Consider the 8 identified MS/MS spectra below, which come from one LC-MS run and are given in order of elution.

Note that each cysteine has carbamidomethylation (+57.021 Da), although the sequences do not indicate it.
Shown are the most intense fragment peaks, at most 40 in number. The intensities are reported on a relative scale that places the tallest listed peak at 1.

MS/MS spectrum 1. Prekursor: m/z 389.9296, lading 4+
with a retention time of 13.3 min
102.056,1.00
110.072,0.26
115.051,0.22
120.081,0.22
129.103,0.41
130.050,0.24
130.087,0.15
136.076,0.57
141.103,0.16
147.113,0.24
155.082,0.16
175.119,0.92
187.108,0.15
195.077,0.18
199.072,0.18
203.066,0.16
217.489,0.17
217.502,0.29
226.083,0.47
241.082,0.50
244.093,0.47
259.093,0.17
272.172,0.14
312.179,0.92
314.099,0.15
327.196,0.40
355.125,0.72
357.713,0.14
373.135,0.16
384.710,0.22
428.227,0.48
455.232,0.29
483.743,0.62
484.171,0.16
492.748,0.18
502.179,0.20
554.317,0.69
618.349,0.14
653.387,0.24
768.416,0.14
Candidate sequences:
1. EENEAESDVK[GG]HR (0.99)
Fragment ions:
- 102.06: a1
- 110.07: imm. H
- 175.12: y1
- 203.07: int SD
- 226.08: int EN-H2O
- 241.08: b2-H2O
- 244.09: int EN
- 259.09: b2
- 312.18: y2
- 327.20: y4²⁺
- 355.13: b3-H2O
- 373.14: b3
- 384.71: y5²⁺
- 428.23: y6²⁺
- 483.74: y7-H2O²⁺
- 484.17: b4-H2O
- 492.75: y7²⁺
- 502.18: b4
- 554.32: y3
- 653.39: y4
- 768.42: y5

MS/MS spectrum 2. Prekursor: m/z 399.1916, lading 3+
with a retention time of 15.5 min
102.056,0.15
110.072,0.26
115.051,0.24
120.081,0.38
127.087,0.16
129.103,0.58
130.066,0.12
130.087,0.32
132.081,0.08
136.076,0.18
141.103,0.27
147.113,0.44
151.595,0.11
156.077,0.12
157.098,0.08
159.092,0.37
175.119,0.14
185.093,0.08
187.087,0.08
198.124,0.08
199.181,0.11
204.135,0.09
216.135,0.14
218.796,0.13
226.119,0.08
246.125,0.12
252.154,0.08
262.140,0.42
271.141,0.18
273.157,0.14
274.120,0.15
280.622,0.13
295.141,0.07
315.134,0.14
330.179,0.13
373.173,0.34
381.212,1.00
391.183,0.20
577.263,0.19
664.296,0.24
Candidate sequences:
1. SK[GG]TTSWEDK (0.99)
Fragment ions:
- 102.06: imm. E
- 129.10: y1-H2O
- 130.09: y1-NH3
- 147.11: y1
- 159.09: imm. W
- 187.09: y3-H2O²⁺
- 262.14: y2
- 280.62: y4-NH3²⁺
- 330.18: b2
- 373.17: y3-H2O
- 391.18: y3
- 577.26: y4
- 664.30: y5

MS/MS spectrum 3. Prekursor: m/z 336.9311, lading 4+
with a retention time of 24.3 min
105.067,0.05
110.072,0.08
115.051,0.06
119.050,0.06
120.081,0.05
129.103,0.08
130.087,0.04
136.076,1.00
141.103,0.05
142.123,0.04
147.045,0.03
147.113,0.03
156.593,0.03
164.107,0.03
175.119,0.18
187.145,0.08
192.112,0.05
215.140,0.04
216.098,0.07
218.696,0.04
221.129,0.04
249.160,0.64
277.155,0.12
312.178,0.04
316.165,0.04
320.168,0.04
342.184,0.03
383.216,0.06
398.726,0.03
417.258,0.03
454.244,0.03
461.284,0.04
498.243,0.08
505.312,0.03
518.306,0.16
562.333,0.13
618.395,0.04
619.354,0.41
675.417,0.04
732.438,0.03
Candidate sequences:
1. YLSQLK[GG]DAHR (0.99)
Fragment ions:
- 110.07: imm. H
- 136.08: imm. Y
- 156.59: y2²⁺
- 175.12: y1
- 192.11: y3²⁺
- 216.10: int SQ
- 249.16: a2
- 277.16: b2
- 312.18: y2
- 383.22: y3
- 498.24: y4

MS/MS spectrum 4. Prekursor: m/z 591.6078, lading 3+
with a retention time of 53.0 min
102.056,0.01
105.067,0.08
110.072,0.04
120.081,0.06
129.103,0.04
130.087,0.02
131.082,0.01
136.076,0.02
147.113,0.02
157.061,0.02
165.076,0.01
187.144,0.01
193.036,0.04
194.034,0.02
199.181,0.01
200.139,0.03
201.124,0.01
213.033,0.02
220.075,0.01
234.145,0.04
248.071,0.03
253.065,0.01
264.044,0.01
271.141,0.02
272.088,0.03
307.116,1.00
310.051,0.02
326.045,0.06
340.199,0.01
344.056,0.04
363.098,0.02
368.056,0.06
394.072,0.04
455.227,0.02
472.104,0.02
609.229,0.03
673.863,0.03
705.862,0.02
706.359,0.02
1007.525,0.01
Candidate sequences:
1. SCDPK[GG]GPLM[Oxidation]M[Oxidation]YISK (0.90)
Fragment ions:
- 129.10: y1-H2O
- 130.09: y1-NH3
- 136.08: imm. Y
- 147.11: y1
- 220.08: a2
- 234.15: y2
- 248.07: b2
- 363.10: b3
- 673.86: y11-CH4SO²⁺
- 705.86: y11²⁺
- 706.36: y11²⁺ M+1
- 1007.53: y9-CH4SO

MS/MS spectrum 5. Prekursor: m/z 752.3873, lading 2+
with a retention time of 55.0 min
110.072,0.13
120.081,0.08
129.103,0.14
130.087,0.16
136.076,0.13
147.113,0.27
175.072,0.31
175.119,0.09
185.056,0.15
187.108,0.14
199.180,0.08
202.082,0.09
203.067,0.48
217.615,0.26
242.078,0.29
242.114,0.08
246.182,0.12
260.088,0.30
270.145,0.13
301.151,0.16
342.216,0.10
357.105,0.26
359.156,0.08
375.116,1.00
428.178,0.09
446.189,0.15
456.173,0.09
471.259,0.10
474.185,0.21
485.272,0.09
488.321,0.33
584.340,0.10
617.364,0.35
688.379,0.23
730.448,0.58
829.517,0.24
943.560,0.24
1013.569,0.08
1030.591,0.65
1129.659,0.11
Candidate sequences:
1. DSGDVSNVIEK[GG]VK (0.99)
Fragment ions:
- 129.10: y1-H2O
- 130.09: y1-NH3
- 147.11: y1
- 175.07: a2
- 185.06: b2-H2O
- 187.11: int VS
- 202.08: int SN
- 203.07: b2
- 242.08: b3-H2O
- 246.18: y2
- 260.09: b3
- 301.15: int VSN
- 342.22: int K[GG]V
- 357.11: b4-H2O
- 359.16: int SGDV
- 375.12: b4
- 446.19: a5
- 456.17: b5-H2O
- 471.26: int EK[GG]V
- 474.19: b5
- 485.27: int IEK[GG]
- 488.32: y3
- 584.34: int VIEK[GG]
- 617.36: y4
- 730.45: y5
- 829.52: y6
- 943.56: y7
- 1013.57: y8-NH3
- 1030.59: y8
- 1129.66: y9

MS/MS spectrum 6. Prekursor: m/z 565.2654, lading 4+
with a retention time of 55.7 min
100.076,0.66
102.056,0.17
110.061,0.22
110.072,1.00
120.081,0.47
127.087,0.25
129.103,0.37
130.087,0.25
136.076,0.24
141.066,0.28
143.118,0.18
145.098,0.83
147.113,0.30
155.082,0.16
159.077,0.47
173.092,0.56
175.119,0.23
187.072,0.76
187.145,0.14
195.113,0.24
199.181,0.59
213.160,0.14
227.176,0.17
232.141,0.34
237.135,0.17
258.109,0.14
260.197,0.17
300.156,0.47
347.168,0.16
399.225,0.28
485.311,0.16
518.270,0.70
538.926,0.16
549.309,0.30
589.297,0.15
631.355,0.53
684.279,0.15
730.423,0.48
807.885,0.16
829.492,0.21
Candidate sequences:
1. ATGEADVHFETHEDAVAAM[Oxidation]LK (0.90)
Fragment ions:
- 102.06: imm. E
- 110.07: imm. H
- 120.08: imm. F
- 129.10: y1-H2O
- 130.09: y1-NH3
- 145.10: a2
- 147.11: y1
- 155.08: b2-H2O
- 173.09: b2
- 258.11: int GEA
- 260.20: y2
- 485.31: y5-CH4SO
- 538.93: y14³⁺
- 549.31: y5
- 631.36: y6-NH3
- 807.89: y14²⁺
Another precursor seems to contribute: GEIVVIGATNR/2 at m/z 564.82, with y1 175.12, b2 187.07, b3 300.16, b4 399.23, y5 518.27, y7 730.42, y8 829.49

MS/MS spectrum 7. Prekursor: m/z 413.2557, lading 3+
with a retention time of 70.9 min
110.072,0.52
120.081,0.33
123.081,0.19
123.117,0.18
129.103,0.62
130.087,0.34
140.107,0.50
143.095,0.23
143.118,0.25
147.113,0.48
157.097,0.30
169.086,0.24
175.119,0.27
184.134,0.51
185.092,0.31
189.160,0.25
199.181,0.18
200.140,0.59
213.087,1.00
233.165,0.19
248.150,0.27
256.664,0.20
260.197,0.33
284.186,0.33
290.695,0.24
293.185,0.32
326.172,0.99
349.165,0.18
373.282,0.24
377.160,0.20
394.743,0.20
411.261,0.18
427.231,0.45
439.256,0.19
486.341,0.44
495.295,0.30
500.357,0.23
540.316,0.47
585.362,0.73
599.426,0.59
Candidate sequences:
1. SPK[GG]ILPDILK (0.99)
Fragment ions:
- 129.10: y1-H2O
- 130.09: y1-NH3
- 147.11: y1
- 157.10: a2
- 185.09: b2
- 260.20: y2
- 293.19: y5²⁺
- 326.17: int LPD
- 373.28: y3
- 427.23: b3
- 439.26: int ILPD
- 540.32: b4
- 585.36: y5

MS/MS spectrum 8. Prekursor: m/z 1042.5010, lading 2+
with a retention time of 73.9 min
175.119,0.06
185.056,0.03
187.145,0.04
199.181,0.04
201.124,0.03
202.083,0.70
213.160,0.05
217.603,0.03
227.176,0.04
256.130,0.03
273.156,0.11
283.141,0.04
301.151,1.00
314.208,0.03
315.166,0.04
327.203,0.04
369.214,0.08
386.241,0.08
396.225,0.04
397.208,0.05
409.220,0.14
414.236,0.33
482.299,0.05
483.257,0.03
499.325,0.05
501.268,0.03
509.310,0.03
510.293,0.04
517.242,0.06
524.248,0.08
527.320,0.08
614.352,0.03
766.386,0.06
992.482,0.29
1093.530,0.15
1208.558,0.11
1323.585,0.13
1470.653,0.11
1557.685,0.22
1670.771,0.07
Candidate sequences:
1. SNVLLSFDDTPEK[GG]DSFR (0.99)
Fragment ions:
- 175.12: y1
- 185.06: b2-NH3
- 199.18: int LL-CO
- 201.12: int LS
- 202.08: b2
- 213.16: int VL
- 227.18: int LL
- 273.16: a3
- 283.14: b3-H2O
- 301.15: b3
- 314.21: int LLS
- 327.20: int NVL
- 386.24: a4
- 396.23: b4-H2O
- 397.21: b4-NH3
- 409.22: y3
- 414.24: b4
- 499.33: a5
- 509.31: b5-H2O
- 510.29: b5-NH3
- 524.25: y4
- 527.32: b5
- 614.35: b6
- 766.39: y5
- 992.48: y7
- 1093.53: y8
- 1208.56: y9
- 1323.59: y10
- 1470.65: y11
- 1557.69: y12
- 1670.77: y13

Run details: Sample species: Homo sapiens. Lysis in SDC buffer, reduction/alkylation, trypsin/LysC digestion; basic reversed-phase fractionation into 96 fractions concatenated into pools; K-ε-GG antibody diGly enrichment; nanoLC (50 cm C18) on Q Exactive HF-X, DDA Top12 HCD for library. Sample details: strain: U2OS; material: cells; treatment: MG132 (proteasome inhibitor); dose: 10 µM; time: 4 h; medium: DMEM with 10% fetal bovine serum; extract: diGly (K-ε-GG) antibody enrichment; fraction: pool P2. Proteolysis was carried out with trypsin. The method of fragmentation was HCD.